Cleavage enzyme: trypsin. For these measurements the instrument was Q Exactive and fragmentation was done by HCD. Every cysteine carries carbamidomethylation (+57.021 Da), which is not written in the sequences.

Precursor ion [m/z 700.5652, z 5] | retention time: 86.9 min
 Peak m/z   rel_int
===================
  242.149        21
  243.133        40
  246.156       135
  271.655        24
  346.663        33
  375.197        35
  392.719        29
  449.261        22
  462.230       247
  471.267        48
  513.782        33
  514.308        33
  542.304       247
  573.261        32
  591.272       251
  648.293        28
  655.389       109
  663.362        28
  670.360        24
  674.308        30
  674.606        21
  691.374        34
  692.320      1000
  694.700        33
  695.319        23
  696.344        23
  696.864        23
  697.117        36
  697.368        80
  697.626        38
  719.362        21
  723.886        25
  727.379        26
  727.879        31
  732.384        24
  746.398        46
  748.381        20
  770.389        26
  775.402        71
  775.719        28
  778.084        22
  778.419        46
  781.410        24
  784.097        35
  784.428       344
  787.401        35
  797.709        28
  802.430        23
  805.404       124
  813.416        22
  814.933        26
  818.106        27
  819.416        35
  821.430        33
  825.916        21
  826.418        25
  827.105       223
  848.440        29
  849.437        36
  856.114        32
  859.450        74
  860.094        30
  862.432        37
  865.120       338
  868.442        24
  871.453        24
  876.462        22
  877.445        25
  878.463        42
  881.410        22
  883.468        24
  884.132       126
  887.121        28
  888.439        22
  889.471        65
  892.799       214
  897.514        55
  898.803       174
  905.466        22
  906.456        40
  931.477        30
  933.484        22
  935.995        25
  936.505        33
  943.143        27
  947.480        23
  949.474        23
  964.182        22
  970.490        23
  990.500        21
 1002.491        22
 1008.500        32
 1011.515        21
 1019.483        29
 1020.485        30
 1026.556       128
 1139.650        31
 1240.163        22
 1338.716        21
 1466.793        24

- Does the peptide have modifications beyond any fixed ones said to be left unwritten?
  No.

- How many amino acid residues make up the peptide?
  A total of 30 residues.

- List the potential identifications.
  RTVNALEIELQAQHNLRYSLENTLTESEAR
Confidence: firm, 99%

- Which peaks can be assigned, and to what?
  internal-LQ = 242.149, internal-LE = 243.133, y2 = 246.156, b5++ = 271.655, y6++ = 346.663, y3 = 375.197, b7++ = 392.719, b8++ = 449.261, y4 = 462.230, b4 = 471.267, b9++ = 513.782, a5 = 514.308, b5 = 542.304, y5-H2O = 573.261, y5 = 591.272, b6 = 655.389, y6-H2O = 674.308, y6 = 692.320, b19+++ = 746.398, b20+++ = 784.097, b7 = 784.428, b14++ = 802.430, y7 = 805.404, b21+++ = 827.105, b15++ = 859.450, b22+++ = 865.120, y8-H2O = 888.439, b8 = 897.514, b23+++ = 898.803, y8 = 906.456, b24+++ = 936.505, y9-H2O = 1002.491, y17-NH3++ = 1008.500, y9 = 1020.485, b9 = 1026.556, b10 = 1139.650, b21++ = 1240.163, b13 = 1466.793

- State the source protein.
  Keratin, type I cuticular Ha3-II (KRT33B, Q14525), residues 277 to 306.

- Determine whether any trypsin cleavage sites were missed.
  2 missed, following R1 and R17.

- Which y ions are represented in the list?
  y2, y3, y4, y5, y6, y7, y8 and y9.

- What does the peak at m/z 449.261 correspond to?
  The ion b8++ gives the peak at m/z 449.261; it corresponds to the first 8 residues (RTVNALEI), charge 2+.